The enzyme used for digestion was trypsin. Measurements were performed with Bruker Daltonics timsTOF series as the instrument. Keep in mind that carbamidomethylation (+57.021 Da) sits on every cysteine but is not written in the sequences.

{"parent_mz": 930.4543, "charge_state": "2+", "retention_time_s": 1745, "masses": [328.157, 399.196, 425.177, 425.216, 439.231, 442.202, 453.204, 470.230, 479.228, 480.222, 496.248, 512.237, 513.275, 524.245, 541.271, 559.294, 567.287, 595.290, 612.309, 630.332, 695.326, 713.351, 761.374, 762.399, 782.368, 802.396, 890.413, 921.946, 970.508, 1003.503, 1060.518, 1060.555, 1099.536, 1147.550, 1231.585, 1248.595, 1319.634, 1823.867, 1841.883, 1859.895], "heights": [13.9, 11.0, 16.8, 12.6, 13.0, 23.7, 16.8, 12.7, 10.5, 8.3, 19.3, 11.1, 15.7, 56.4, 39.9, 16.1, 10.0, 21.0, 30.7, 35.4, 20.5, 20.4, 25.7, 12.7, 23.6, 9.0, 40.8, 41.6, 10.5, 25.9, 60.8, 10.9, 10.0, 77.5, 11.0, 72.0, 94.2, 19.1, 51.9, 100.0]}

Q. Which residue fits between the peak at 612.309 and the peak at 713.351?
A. The spacing of 101.042 matches threonine (T), whose residue mass is 101.048.

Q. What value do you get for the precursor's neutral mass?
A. 1858.894 Da; that is (m/z − 1.00728) times 2.

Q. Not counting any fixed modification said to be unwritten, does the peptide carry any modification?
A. No modifications to list.

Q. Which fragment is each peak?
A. 1859.895 prec, 1319.634 y13, 1147.550 y11, 1248.595 y12, 1060.518 y10, 524.245 b7-NH3, 921.946 prec-NH3^2, 890.413 y8, 541.271 b7, 630.332 y6, 612.309 b8, 1003.503 y9, 761.374 y7, 442.202 b6, 782.368 b10-H2O, 595.290 b8-NH3, 713.351 b9, 425.177 b6-NH3, 559.294 y5, 513.275 a7, 328.157 b4, 1231.585 y12-NH3, 1099.536 b13, 802.396 y17^2

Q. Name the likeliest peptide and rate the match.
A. AANAGGVATSGLEMAQNAAR (secure)